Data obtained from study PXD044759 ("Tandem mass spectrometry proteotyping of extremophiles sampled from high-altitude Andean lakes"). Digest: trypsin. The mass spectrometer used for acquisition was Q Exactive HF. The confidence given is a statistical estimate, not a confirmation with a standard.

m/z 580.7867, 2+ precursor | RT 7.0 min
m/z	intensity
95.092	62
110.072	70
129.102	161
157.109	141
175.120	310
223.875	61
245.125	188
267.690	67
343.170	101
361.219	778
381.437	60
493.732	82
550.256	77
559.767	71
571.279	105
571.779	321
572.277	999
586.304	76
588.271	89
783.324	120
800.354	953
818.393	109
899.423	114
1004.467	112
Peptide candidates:
  RGETSGPDVSR, very strong
Calculated mass: 1159.5582 Da
Precursor mass error: +0.6 ppm
Matched intensity: 85%
Observed mass: 1159.559 Da
Fragment matches:
95.092	62	n/a
110.072	70	n/a
129.102	161	n/a
157.109	141	y1-H2O
175.120	310	y1
223.875	61	n/a
245.125	188	y2-NH3
267.690	67	n/a
343.170	101	b3
361.219	778	y3
381.437	60	n/a
493.732	82	b10++
550.256	77	n/a
559.767	71	n/a
571.279	105	n/a
571.779	321	parent-H2O++
572.277	999	parent-NH3++
586.304	76	n/a
588.271	89	b6
783.324	120	b8-NH3
800.354	953	b8
818.393	109	y8
899.423	114	b9
1004.467	112	y10